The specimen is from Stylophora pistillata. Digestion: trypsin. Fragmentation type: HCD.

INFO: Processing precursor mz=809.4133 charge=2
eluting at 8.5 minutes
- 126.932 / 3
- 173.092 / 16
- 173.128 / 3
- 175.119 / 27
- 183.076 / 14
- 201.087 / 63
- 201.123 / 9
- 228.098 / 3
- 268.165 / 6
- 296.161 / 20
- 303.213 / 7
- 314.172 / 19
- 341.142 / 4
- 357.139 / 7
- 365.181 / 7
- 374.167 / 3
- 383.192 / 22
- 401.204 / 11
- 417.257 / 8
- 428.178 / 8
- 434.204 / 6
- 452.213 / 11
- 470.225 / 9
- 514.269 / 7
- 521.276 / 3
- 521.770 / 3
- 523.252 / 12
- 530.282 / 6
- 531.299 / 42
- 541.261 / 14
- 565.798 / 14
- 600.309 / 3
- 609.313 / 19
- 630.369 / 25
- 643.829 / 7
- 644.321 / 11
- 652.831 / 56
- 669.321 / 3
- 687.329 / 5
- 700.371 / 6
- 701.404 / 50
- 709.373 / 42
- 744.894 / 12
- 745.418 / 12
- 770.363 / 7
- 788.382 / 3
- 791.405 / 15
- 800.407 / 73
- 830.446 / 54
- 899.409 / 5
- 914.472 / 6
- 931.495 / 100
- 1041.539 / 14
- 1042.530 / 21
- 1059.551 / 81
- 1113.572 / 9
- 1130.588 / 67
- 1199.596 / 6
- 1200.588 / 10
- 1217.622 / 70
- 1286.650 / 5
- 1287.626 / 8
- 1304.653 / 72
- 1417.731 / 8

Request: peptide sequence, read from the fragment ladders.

The precursor sits at m/z 809.4133 with charge 2+, so the neutral mass is 1616.812 Da.

y ladder, read from the C-terminal end, beginning with water plus a proton (19.018):
y1 175.119: +156.101 = R
y2 303.213: +128.094 = K
y3 417.257: +114.044 = N
y4 531.299: +114.042 = N
y5 630.369: +99.070 = V
y6 701.404: +71.035 = A
y7 830.446: +129.042 = E
y8 931.495: +101.049 = T
y9 1059.551: +128.056 = Q
y10 1130.588: +71.037 = A
y11 1217.622: +87.034 = S
y12 1304.653: +87.031 = S
y13 1417.731: +113.078 = L/I
Difference between MH+ and the last y ion: 200.09 = tentatively A + E, order unknown

For the b series, read from the N-terminus and start from a proton (1.007):
b2 201.087: +200.080 = tentatively A + E, order unknown
b3 314.172: +113.085 = L/I
b4 401.204: +87.032 = S
b ion 687.329: +286.125 = an unresolved gap
b ion 788.382: +101.053 = T

That gives [gap 200.080]LSSAQTEAVNNKR; these steps do not settle the rest. Leu and Ile weigh the same, so both are written L.

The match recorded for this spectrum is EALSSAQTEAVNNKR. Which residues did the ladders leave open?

200.080: EA, 200.080 by calculation
Whole peptide: calculated 1616.812 Da, measured 1616.812.

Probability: 0.99
Peak identities:
931.495: y8
1059.551: y9
800.407: precursor-H2O(2+)
1304.653: y12
1217.622: y11
1130.588: y10
201.087: b2
652.831: y12(2+)
830.446: y7
701.404: y6
709.373: y13(2+)
531.299: y4
175.119: y1
630.369: y5
383.192: b4-H2O
1042.530: y9-NH3
296.161: b3-H2O
609.313: y11(2+)
314.172: b3
173.092: a2
183.076: b2-H2O
541.261: b6-H2O
1041.539: y9-H2O
565.798: y10(2+)
744.894: y14(2+)
401.204: b4
644.321: y12-NH3(2+)
1200.588: y11-NH3
470.225: b5-H2O
201.123: int LS
1113.572: y10-NH3
1287.626: y12-NH3
417.257: y3
1417.731: y13
770.363: b8-H2O
643.829: y12-H2O(2+)
303.213: y2
514.269: y4-NH3
914.472: y8-NH3
700.371: y13-H2O(2+)
530.282: y9(2+)
899.409: b9-H2O
1286.650: y12-H2O
687.329: b7
521.770: y9-NH3(2+)
521.276: y9-H2O(2+)
788.382: b8
600.309: y11-H2O(2+)
669.321: b7-H2O
173.128: int LS-CO
374.167: int SSAQ